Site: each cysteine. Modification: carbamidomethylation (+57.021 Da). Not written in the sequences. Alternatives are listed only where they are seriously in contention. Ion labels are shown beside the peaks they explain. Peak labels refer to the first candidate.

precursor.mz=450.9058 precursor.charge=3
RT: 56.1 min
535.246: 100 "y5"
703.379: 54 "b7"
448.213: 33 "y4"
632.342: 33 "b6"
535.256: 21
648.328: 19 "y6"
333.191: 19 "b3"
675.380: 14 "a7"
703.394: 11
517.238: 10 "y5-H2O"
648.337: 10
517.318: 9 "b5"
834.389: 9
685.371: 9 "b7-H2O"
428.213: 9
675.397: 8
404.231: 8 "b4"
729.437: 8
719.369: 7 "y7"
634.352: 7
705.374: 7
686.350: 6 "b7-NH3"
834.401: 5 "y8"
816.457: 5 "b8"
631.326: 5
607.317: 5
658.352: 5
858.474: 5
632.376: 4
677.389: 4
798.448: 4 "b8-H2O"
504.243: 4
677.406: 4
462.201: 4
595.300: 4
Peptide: KFGALDALSDSAR
Probability: 0.99
Modifications: none; Elemental formula: C58H95N17O20; Precursor mass error: +1.2 ppm; Intensity explained: 72%; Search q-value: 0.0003; Neutral mass: 1349.696 Da; Order not fixed by the main ion series: K1-G3, D10-R13

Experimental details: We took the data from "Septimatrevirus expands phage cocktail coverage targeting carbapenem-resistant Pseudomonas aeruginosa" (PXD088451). The peptides result from digestion with trypsin. Source instrument: timsTOF HT.